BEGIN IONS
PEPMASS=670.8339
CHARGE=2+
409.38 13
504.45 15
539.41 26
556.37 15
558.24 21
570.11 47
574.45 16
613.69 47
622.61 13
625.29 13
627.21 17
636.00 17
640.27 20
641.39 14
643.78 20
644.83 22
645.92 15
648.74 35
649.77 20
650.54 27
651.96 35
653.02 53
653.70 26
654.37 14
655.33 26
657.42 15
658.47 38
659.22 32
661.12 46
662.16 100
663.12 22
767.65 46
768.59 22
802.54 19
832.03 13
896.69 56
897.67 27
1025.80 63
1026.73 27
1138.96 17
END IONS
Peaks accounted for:
  539.41 y4
  767.65 y6
  896.69 y7
  1025.80 y8
  1138.96 y9
  570.11 y9^2
  613.69 y10^2
  574.45 b5
  802.54 b7
  650.54 y5-H2O
  556.37 b5-H2O
  655.33 b6-H2O
  662.16 parent-H2O^2
  768.59 y6+i
  897.67 y7+i
  1026.73 y8+i
Possible identities:
  DSLEEVETYKK	secure, 99%
PTMs: none; Chemical formula: C58H93N13O23; Calculated mass: 1339.6507 Da; Precursor mass error: +1.9 ppm; Cleavages seen: 6 of 10; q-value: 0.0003; Protein: Uncharacterized protein (SELMODRAFT_425597, D8STM0); Residues: 305-315; Taxon: Selaginella moellendorffii; Stretches of unproven order: V6-E7, T8-K11

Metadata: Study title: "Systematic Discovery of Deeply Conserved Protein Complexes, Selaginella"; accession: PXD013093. Species of origin: Selaginella moellendorffii. Co-fractionation mass spectrometry of a native protein extract from the spike moss Selaginella moellendorffii to discover conserved protein complexes. One extract from green tissue was separated by size exclusion chromatography and by a triple-column ion exchange series, and each fraction was analysed by LC-MS/MS. Sample details: run type: fraction series; material: green tissue; extract: native protein extract, size exclusion chromatography; fraction: SEC fraction 04. Protease: trypsin. Source instrument: Orbitrap Fusion Lumos. Expect fragment mass errors of up to 0.5 m/z.